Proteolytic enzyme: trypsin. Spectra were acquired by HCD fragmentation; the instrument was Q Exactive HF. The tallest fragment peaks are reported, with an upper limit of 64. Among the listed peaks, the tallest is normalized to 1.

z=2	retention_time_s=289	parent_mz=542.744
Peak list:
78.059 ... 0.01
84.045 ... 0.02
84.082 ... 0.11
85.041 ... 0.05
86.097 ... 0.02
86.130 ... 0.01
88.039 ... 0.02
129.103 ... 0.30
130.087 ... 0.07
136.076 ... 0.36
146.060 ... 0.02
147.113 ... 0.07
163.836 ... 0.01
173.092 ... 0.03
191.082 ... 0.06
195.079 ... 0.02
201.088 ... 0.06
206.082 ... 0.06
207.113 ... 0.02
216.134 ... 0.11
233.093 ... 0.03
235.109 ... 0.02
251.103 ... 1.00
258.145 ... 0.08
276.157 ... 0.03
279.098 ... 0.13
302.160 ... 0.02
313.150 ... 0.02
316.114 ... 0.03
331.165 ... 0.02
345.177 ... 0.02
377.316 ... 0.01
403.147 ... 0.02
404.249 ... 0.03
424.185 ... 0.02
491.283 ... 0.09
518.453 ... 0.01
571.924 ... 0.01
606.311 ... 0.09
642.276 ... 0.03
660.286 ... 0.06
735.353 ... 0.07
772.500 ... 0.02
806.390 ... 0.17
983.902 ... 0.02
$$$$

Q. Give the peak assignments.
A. 147.113: y1, 276.157: y2, 404.249: y3, 491.283: y4, 606.311: y5, 735.353: y6, 806.390: y7, 279.098: b2, 129.103: y1-H2O, 130.087: y1-NH3, 258.145: y2-H2O, 88.039: a1, 251.103: a2, 173.092: AE-CO internal, 201.088: AE internal, 207.113: YA-CO internal, 216.134: SK internal, 235.109: YA internal, 316.114: AED internal, 345.177: SKE internal, 403.147: AEDS internal, 84.045: imm(E-H2O), 84.082: imm(K-NH3), 136.076: imm(Y)

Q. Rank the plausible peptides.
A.
* DYAEDSKEK (prob. 0.99)

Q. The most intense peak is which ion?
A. The peak at m/z 251.103 is assigned to a2, which represents the first 2 residues (DY), charge 1+, minus CO.

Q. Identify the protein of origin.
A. Late embryogenesis abundant protein (LEA) family protein (AXX17_At5g42430, A0A178UQA5), residues 255 to 263; number of other genes with the same peptide: 1.

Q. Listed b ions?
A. b2.